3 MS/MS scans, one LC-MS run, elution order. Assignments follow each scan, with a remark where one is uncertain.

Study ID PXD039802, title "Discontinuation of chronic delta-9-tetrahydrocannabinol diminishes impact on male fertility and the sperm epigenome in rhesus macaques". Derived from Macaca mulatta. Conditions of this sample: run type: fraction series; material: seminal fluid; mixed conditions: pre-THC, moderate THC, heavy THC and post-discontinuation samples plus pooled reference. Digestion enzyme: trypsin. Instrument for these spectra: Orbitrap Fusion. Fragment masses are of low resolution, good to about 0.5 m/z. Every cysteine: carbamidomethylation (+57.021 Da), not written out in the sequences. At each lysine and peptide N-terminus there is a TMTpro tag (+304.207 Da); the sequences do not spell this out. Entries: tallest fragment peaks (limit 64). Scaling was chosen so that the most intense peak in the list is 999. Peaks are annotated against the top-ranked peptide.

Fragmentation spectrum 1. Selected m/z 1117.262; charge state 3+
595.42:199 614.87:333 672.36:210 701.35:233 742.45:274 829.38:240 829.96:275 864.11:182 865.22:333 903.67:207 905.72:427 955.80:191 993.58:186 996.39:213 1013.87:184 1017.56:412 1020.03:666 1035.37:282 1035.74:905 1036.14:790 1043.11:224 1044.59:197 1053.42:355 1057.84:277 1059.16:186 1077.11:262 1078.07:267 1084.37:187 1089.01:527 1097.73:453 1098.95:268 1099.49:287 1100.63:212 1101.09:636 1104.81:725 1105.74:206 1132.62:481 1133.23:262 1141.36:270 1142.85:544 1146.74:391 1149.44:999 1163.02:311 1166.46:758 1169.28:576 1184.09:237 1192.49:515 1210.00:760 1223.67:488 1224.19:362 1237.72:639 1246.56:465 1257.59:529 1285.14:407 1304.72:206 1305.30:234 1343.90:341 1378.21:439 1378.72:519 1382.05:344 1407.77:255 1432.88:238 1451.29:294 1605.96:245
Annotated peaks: no assignments
Best hit: not identified

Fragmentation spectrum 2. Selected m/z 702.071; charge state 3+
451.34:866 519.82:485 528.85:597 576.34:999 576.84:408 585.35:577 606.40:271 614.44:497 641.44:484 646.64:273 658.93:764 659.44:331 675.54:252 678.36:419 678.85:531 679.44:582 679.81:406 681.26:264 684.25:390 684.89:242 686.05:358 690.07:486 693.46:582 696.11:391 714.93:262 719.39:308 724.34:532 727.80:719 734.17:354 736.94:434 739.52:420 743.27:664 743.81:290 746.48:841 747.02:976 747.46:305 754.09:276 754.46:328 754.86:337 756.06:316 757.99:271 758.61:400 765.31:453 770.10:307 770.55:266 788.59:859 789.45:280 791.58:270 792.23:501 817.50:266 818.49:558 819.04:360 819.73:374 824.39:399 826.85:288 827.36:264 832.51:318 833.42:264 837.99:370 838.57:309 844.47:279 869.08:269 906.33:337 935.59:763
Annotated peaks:
m/z 451.34: y1
m/z 614.44: y2
m/z 788.59: y4
m/z 935.59: y5
m/z 693.46: y9²⁺
m/z 606.40: b3
m/z 719.39: b4
m/z 832.51: b5
m/z 528.85: b7²⁺
m/z 585.35: b8²⁺
m/z 658.93: b9²⁺
m/z 827.36: b12²⁺
m/z 770.55: y4-H2O
m/z 789.45: y4 M+1
Best hit: VSDILHSIFSSYK (leaning)

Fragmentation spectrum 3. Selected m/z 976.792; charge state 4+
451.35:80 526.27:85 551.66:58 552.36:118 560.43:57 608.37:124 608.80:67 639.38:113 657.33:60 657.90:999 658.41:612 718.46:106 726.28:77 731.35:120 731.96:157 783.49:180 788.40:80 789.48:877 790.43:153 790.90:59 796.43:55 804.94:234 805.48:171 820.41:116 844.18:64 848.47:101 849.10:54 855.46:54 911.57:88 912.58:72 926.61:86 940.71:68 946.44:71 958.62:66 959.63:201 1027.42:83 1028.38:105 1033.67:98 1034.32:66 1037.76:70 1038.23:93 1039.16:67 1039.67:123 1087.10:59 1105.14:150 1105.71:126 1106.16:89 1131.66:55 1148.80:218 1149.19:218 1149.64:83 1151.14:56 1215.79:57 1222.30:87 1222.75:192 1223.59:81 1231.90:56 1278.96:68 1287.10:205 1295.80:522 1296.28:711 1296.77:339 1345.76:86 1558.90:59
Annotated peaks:
m/z 451.35: y1
m/z 552.36: y2
m/z 639.38: y3
m/z 783.49: y5
m/z 911.57: y7
m/z 1105.14: y20²⁺
m/z 1148.80: y21²⁺
m/z 1222.30: y22²⁺
m/z 1295.80: y23²⁺
m/z 560.43: b3
m/z 718.46: b5
m/z 789.48: b6
m/z 1215.79: b10
m/z 608.37: b10²⁺
m/z 657.90: b11²⁺
m/z 848.47: b14²⁺
m/z 1037.76: b18-H2O²⁺
m/z 804.94: b13²⁺ or y14-H2O²⁺
m/z 790.43: b6 M+1
Best hit: ALASAAPSQNVFFSPVSISVSLAMLSLGAGSSTK (fairly confident)
Explained intensity: 44%